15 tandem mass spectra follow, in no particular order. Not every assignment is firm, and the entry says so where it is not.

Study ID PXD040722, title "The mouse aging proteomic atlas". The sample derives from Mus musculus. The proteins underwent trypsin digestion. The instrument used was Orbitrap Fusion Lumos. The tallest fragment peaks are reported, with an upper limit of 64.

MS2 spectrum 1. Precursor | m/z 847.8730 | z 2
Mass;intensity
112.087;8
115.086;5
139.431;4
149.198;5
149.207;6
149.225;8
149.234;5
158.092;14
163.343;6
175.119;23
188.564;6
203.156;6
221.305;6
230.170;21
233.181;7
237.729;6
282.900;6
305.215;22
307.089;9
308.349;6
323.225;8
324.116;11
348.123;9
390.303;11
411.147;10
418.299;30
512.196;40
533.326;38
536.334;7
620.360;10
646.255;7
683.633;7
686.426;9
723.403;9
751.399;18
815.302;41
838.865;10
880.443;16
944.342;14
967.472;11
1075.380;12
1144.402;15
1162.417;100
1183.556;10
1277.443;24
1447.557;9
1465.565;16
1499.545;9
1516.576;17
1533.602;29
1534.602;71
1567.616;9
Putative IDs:
1) [+304.2071]-LDSMESSETSC[+45.9877]R (prob. 0.90)
From protein: 5'-AMP-activated protein kinase subunit beta-2 (Prkab2, Q6PAM0) | Protein positions: 167-178
Matched peaks: 1162.417 [y10], 815.302 [y7], 512.196 [y4], 533.326 [b2], 418.299 [b1], 1277.443 [y11], 175.119 [y1], 305.215 [cleaved tag], 751.399 [b4], 880.443 [b5], 1144.402 [y10-H2O], 158.092 [y1-NH3], 944.342 [y8], 1075.380 [y9], 390.303 [a1], 967.472 [b6], 324.116 [y2], 411.147 [y3], 1183.556 [b8], 620.360 [b3], 838.865 [prec-H2O 2+], 307.089 [y2-NH3], 348.123 [SME internal], 723.403 [a4], 112.087 [immonium R-NH3]

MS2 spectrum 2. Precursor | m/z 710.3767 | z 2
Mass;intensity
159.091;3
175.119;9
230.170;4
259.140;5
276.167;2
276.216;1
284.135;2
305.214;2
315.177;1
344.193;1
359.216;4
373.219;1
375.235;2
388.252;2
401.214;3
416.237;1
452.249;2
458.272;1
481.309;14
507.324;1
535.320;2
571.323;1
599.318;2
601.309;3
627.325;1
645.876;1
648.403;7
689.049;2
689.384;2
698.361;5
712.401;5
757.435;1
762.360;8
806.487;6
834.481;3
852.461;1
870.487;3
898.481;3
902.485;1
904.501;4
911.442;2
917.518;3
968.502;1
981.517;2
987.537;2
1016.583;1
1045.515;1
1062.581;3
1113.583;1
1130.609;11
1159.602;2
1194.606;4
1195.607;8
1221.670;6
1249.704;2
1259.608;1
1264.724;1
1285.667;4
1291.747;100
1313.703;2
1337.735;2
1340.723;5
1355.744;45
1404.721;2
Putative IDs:
1) (tmtpro)-M(ox)FLWM(ox)VTR (prob. 0.90)
Modified residues: a TMTpro tag on the N-terminus, oxidation on M1 and oxidation on M5 | Bonds covered: 7 of 7
Matched peaks: 175.119 [y1], 648.403 [b3-CH4SO], 712.401 [b3], 259.140 [y2-NH3], 904.501 [y7-CH4SO], 870.487 [a4], 834.481 [b4-CH4SO], 898.481 [b4], 159.091 [immonium W], 305.214 [cleaved tag], 535.320 [b2-CH4SO], 981.517 [b5-CH4SO], 375.235 [y3], 599.318 [b2], 452.249 [b1], 276.167 [y2], 458.272 [y4-CH4SO], 571.323 [a2], 757.435 [y6-CH4SO], 968.502 [y7], 1045.515 [b5]

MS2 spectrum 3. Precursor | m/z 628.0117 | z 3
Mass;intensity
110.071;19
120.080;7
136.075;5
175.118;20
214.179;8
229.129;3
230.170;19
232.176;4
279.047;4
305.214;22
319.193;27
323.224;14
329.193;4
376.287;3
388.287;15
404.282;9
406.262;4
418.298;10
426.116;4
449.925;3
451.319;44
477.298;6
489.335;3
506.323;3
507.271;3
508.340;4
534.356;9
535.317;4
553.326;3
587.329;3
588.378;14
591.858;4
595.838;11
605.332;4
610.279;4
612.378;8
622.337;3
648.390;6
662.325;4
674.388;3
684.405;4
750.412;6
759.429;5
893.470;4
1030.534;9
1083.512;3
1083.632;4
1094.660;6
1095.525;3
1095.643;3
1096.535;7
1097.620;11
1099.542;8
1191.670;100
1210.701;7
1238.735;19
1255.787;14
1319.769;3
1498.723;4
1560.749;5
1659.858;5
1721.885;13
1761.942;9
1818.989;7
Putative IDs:
1) (tmtpro)-TLEADRDYYK(tmtpro) (prob. 0.30)
Matched peaks: 451.319 [y1], 305.214 [cleaved tag], 648.390 [b3], 136.075 [immonium Y], 406.262 [b1], 622.337 [prec-NH3 3+]

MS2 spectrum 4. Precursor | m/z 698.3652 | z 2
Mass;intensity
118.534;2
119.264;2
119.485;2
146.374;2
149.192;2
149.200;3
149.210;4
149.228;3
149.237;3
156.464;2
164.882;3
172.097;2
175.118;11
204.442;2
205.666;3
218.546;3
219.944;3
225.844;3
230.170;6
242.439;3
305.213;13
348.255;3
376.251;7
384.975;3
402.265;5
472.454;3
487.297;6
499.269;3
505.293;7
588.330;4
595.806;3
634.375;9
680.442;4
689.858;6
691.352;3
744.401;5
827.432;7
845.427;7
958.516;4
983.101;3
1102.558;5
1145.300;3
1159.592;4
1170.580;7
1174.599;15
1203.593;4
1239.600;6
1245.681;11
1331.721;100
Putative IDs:
1) (tmtpro)-AEM(ox)QELAQR (prob. 0.70)
Matched peaks: 305.213 [cleaved tag], 175.118 [y1], 376.251 [b1], 505.293 [b2], 845.427 [b5-CH4SO], 827.432 [y7-CH4SO], 487.297 [y4], 744.401 [y6], 588.330 [b3-CH4SO], 958.516 [b6-CH4SO], 1203.593 [b8-H2O], 348.255 [a1]

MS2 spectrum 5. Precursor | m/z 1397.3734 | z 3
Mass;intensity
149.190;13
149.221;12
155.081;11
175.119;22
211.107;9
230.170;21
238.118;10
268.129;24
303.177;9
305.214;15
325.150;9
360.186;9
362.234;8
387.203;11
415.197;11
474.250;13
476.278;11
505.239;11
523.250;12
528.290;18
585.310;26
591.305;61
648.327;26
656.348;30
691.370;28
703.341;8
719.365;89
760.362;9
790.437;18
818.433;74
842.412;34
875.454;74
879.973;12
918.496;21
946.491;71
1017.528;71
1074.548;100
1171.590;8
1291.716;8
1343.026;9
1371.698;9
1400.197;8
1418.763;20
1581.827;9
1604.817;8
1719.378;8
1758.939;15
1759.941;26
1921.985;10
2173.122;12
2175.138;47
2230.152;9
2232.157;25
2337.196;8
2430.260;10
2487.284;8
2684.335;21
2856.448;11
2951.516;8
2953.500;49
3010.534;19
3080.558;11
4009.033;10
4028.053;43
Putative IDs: none found

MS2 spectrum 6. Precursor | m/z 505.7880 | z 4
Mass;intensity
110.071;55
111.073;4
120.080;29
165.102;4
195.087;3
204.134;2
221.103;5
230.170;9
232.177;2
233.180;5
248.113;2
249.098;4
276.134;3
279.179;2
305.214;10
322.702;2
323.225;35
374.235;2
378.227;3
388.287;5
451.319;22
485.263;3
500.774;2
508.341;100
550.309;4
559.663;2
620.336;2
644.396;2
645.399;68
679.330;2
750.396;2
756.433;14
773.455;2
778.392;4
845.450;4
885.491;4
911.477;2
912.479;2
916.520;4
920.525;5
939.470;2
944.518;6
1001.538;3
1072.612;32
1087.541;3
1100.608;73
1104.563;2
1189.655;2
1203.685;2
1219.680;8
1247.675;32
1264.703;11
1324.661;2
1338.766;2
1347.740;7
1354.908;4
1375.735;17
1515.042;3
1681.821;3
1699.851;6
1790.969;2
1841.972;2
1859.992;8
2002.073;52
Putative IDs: no reliable match

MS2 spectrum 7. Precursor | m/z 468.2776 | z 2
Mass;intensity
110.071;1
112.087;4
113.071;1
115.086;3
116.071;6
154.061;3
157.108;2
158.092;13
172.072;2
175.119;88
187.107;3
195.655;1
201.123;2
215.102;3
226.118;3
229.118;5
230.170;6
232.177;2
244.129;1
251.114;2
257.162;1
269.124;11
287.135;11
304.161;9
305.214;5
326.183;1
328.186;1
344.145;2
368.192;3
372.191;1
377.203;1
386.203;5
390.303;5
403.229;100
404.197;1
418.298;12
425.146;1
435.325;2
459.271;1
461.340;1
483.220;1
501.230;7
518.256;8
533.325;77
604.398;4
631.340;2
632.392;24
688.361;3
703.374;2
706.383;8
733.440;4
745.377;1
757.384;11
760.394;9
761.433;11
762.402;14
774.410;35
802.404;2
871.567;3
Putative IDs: no reliable match

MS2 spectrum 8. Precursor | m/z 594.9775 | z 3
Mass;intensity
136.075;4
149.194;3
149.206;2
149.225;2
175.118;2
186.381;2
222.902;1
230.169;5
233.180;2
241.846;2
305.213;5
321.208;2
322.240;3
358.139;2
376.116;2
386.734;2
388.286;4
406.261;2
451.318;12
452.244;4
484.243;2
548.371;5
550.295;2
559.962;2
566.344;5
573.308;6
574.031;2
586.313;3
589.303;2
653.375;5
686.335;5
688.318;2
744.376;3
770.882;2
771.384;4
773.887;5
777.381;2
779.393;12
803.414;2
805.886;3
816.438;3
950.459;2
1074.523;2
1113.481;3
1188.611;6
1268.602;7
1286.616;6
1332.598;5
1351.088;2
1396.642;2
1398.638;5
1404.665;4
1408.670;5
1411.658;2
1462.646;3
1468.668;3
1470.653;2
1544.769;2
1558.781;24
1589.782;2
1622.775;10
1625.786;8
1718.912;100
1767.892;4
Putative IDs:
1) (tmtpro)-TM(ox)REEYSDK(tmtpro) (prob. 0.90)
Modified residues: a TMTpro tag on the N-terminus, oxidation on M2 and a TMTpro tag on K9 | Bonds covered: 6 of 8 | From protein: Cyclin-dependent kinase 11B (Cdk11b, P24788) | Protein positions: 217-225
Matched peaks: 451.318 [y1], 1268.602 [b8-CH4SO], 566.344 [y2], 305.213 [cleaved tag], 1332.598 [b8], 653.375 [y3], 136.075 [immonium Y], 816.438 [y4], 1074.523 [y6], 484.243 [b5 2+], 950.459 [b5-NH3], 589.303 [prec-NH3 3+], 406.261 [b1]

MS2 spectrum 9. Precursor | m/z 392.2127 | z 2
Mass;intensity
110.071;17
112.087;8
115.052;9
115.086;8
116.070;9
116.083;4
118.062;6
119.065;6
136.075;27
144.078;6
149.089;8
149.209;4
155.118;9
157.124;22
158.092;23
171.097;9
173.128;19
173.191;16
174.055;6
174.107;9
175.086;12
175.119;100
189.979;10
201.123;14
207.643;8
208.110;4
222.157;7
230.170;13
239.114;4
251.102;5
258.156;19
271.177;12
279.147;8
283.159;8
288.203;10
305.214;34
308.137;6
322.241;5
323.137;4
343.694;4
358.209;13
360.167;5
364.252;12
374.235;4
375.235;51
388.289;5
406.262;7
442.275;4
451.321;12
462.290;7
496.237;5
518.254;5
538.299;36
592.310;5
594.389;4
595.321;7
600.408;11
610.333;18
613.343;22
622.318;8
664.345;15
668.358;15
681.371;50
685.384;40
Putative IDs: no reliable match

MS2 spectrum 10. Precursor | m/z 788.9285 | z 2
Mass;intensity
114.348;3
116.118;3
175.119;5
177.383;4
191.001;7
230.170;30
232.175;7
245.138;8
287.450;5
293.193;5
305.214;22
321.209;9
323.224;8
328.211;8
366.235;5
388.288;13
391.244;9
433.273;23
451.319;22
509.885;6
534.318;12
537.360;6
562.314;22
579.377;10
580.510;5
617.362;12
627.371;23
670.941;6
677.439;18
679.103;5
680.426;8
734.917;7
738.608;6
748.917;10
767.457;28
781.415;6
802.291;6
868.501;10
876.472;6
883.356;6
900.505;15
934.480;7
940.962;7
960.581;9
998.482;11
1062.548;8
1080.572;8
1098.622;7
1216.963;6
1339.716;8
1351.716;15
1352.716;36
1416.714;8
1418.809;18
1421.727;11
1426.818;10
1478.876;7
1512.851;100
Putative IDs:
1) (tmtpro)-QEM(ox)TSTQK(tmtpro) (prob. 0.98)
Modified residues: a TMTpro tag on the N-terminus, oxidation on M3 and a TMTpro tag on K8 | Bonds covered: 7 of 7 | From protein: Golgin-45 (Blzf1, Q8R2X8) | Protein positions: 262-269
Matched peaks: 767.457 [y4], 433.273 [b1], 451.319 [y1], 562.314 [b2], 305.214 [cleaved tag], 534.318 [a2], 998.482 [b6], 868.501 [y5], 579.377 [y2], 680.426 [y3], 934.480 [b6-CH4SO]

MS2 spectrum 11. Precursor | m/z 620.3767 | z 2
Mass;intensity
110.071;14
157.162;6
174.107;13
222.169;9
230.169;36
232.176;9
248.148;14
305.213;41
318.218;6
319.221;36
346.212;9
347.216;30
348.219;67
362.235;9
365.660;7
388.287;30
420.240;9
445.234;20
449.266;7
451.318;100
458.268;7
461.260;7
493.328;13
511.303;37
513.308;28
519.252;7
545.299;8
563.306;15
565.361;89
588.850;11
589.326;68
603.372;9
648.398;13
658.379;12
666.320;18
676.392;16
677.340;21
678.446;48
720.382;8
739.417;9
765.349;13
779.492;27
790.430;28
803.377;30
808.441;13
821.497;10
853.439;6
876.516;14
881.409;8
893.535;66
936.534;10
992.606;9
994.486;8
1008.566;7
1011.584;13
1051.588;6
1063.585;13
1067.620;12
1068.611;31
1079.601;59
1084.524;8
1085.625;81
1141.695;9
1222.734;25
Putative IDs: not identified

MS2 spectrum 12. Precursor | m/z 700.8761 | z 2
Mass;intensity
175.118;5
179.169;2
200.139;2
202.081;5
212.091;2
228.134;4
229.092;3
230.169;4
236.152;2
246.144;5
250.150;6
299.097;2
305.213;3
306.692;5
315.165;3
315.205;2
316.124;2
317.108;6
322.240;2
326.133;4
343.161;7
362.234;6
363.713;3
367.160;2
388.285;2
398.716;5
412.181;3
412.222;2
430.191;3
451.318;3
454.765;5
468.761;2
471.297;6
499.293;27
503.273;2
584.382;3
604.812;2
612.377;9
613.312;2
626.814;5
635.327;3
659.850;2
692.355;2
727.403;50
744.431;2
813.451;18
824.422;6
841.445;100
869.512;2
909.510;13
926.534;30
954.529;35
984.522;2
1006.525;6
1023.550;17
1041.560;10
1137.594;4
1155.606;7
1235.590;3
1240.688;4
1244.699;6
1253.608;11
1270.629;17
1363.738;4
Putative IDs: no peptide assigned

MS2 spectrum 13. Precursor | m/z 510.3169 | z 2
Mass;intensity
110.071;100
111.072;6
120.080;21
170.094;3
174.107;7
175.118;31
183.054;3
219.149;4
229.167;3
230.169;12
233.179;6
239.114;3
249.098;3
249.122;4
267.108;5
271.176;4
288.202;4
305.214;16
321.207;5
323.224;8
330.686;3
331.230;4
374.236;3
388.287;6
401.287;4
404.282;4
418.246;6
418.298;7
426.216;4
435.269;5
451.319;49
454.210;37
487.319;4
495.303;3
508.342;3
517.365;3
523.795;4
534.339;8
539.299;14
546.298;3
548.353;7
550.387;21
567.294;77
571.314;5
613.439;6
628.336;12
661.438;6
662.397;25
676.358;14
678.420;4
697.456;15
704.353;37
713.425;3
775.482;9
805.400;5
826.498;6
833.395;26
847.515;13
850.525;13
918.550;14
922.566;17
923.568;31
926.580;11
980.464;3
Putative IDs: no reliable match

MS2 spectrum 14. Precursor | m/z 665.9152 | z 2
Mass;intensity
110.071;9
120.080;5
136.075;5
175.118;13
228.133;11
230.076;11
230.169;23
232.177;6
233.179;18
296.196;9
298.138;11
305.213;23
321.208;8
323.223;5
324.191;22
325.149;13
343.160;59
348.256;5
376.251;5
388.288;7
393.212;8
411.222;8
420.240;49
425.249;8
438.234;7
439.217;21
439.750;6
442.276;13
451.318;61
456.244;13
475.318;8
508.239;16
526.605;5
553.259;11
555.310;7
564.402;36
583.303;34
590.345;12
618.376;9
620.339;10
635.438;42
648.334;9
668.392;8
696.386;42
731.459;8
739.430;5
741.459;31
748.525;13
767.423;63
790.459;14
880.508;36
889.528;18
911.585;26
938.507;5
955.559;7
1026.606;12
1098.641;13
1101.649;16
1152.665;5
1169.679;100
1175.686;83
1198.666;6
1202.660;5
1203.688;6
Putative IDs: no reliable match

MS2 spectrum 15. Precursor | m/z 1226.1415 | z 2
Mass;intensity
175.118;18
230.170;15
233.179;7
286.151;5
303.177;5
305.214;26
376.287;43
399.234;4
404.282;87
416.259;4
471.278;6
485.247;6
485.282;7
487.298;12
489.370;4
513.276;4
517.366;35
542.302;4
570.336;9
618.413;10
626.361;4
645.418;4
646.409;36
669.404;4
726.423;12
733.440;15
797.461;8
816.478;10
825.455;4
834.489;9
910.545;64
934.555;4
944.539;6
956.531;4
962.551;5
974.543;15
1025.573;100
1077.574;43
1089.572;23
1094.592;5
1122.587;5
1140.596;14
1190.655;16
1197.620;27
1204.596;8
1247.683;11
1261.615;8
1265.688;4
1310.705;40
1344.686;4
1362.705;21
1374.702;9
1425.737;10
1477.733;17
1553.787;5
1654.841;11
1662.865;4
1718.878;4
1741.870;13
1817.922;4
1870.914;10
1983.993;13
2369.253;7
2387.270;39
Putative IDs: no peptide assigned